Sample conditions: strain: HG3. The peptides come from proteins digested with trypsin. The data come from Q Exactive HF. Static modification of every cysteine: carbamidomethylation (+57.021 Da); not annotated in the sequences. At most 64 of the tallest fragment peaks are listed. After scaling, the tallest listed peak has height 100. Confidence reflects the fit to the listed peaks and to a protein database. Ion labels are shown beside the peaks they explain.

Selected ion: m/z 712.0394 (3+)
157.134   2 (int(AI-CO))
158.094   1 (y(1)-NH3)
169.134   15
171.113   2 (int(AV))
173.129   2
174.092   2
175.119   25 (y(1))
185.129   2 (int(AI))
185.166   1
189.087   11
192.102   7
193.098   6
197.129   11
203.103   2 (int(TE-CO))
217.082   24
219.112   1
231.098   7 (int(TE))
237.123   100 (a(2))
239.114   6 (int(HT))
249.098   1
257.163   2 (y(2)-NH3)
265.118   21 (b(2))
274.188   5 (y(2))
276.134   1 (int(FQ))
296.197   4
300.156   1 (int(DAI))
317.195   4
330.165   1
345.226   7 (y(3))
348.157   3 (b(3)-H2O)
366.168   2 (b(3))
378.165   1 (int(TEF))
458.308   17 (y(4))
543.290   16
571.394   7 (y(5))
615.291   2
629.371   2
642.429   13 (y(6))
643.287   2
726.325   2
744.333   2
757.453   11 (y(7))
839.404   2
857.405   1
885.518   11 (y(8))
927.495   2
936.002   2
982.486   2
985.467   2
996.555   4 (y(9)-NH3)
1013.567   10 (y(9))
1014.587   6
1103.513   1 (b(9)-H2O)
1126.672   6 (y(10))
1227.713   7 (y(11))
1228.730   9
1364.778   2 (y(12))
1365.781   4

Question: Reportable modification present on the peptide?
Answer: None.

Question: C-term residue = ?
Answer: R, that is, arginine.

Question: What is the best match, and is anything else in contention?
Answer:
- TYTEFQHTLQQDAILAVR, probability 0.99

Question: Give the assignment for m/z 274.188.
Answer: The ion y(2) accounts for m/z 274.188: the last 2 residues (VR), charge 1+.

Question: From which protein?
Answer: DNA polymerase III subunit alpha (dnaE, A0AAJ5VDJ0, Microbacterium maritypicum), residues 1055 to 1072 (other genes whose proteins hold it: 1).